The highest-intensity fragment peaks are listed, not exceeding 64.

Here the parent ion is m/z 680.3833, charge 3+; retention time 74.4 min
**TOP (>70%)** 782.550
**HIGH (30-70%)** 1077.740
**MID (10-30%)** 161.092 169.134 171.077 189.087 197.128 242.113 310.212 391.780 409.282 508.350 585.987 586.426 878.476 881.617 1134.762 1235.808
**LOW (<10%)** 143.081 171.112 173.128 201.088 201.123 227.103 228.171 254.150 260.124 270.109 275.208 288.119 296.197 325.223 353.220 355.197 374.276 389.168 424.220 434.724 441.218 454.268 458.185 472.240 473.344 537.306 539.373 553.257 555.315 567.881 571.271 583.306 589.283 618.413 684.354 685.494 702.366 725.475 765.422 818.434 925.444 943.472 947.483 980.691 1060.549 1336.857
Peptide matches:
- VAIPEVKEIIEGCIRQNK	high
PTMs: none
Elemental formula: C89H155N25O27S
Explained intensity: 10%
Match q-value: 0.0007
Organism: Mus musculus
Order taken from the database: V1-A2, P4-E5, V6-I9, G12-K18
Matched peaks: {"b2": 171.11, "y15+++": 585.99, "y13++": 765.42, "y7": 818.43, "y15++": 878.48, "y8": 947.48, "y9": 1060.55}

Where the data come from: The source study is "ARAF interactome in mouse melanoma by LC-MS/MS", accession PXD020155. The biological material was derived from Mus musculus. Digestion was done with trypsin. Instrument and fragmentation method: Q Exactive HF-X, HCD.